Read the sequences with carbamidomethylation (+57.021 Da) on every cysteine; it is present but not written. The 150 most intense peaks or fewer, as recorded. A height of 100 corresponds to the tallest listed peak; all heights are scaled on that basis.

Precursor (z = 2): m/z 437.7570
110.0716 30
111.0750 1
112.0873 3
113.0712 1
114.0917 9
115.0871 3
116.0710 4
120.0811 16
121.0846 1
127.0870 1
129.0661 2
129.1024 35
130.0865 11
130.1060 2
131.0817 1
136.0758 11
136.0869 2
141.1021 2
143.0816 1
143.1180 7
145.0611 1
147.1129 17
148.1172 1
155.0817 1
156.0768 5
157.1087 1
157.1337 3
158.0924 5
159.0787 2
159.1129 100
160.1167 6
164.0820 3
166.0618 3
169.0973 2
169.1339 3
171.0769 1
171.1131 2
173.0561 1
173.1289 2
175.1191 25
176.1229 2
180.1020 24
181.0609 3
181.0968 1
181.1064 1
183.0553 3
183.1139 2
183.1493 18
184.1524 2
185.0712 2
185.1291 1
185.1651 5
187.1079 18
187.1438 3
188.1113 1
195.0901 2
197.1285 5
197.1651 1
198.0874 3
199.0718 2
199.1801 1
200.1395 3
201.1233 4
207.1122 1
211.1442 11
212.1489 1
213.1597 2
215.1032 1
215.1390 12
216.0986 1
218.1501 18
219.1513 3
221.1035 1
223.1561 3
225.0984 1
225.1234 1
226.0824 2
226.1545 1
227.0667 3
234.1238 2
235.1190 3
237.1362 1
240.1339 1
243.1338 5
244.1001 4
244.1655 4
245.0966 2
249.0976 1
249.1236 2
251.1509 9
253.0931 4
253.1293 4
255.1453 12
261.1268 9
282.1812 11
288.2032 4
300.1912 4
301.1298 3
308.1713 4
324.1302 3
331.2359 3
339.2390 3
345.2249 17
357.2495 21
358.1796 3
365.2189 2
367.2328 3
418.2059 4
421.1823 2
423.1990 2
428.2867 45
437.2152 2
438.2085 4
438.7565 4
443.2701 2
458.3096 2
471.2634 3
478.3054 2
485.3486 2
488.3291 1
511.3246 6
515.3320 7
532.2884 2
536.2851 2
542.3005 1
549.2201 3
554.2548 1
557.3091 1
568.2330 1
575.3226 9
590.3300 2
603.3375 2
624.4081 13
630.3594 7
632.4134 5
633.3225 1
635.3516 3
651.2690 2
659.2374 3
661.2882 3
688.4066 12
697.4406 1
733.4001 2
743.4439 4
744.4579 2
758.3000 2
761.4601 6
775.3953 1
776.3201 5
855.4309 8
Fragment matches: y1 +K 147.1129, y2 +A 218.1501, y3 +I 331.2359, y4 +P 428.2867, y5 +M[Oxidation] 575.3226, y6 +I 688.4066, b2 +SV 187.1079, b3 +I 300.1912, y1-H2O 129.1024, y1-NH3 130.0865, y2-H2O 200.1395, y2-NH3 201.1233, y5-CH4SO 511.3246, y6-CH4SO 624.4081, b2-H2O 169.0973, b3-H2O 282.1812, a2 159.1129, int IM[Oxidation]P 358.1796, int IM[Oxidation]PI 471.2634, y1-H2O 13C 130.1060, y1 13C 148.1172, a2 13C 160.1167, b2 13C 188.1113, y2 13C 219.1513
Best match: SVIM[Oxidation]PIAK
Match probability: 99%
Mass error: +0.1 ppm; Matched intensity: 40%; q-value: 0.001; Measured neutral mass: 873.499 Da; Residues the ladder does not order: S1-V2

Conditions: Organisms in this study: Spodoptera frugiperda and Trichoplusia ni. Sample details: strain: Sf21; material: cells; extract: tryptic peptides, high pH reversed-phase prefractionated; method: MaxQuant Andromeda peak list, HCD FTMS. Digestion of the proteins employed trypsin. Charge deconvolution was applied to those fragments whose charge was readable.